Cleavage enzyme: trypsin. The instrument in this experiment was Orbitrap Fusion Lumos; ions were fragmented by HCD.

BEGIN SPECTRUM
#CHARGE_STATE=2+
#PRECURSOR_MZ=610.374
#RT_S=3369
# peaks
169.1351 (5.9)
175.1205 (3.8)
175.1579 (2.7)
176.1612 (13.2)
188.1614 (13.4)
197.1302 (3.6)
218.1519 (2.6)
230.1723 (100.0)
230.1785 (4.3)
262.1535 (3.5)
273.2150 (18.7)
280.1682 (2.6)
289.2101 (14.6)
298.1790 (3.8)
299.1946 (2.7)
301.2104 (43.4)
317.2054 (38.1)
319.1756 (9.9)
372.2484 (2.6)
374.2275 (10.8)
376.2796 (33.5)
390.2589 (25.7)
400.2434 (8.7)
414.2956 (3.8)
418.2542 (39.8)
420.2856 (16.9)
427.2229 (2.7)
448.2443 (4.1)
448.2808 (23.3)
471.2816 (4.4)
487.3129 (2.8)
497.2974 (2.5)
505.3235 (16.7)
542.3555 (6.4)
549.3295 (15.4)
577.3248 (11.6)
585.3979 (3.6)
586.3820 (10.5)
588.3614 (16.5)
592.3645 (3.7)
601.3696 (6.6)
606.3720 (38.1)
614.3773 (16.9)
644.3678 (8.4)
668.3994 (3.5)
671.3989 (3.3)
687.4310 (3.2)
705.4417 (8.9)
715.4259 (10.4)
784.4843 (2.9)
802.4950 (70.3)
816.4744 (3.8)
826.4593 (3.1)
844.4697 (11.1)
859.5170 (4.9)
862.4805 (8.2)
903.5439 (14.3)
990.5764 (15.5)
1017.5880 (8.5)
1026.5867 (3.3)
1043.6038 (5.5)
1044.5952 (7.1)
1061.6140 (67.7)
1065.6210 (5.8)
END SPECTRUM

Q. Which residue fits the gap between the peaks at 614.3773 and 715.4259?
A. gap=101.0486; residue=threonine (T); residue mass=101.0477

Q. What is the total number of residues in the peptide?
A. It contains 7 residues.

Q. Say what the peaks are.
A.
  376.2796 y1
  505.3235 y2
  606.3720 y3
  705.4417 y4
  802.4950 y5
  903.5439 y6
  317.2054 b1
  418.2542 b2
  614.3773 b4
  715.4259 b5
  844.4697 b6
  588.3614 y3-H2O
  687.4310 y4-H2O
  784.4843 y5-H2O
  400.2434 b2-H2O
  497.2974 b3-H2O
  826.4593 b6-H2O
  289.2101 a1
  390.2589 a2
  487.3129 a3
  586.3820 a4
  816.4744 a6
  601.3696 prec-H2O++
  169.1351 internal PV-CO
  197.1302 internal PV
  280.1682 internal TPV-H2O
  298.1790 internal TPV
  427.2229 internal PVTE
  230.1723 cleaved tag

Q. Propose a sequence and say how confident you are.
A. {"(tmt)-STPVTEK(tmt)": "99%"}

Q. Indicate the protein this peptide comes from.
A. Reductive dehalogenase (Dhaf_0713, B8FVZ1), residues 214 to 220.

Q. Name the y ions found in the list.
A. y1, y2, y3, y4, y5 and y6.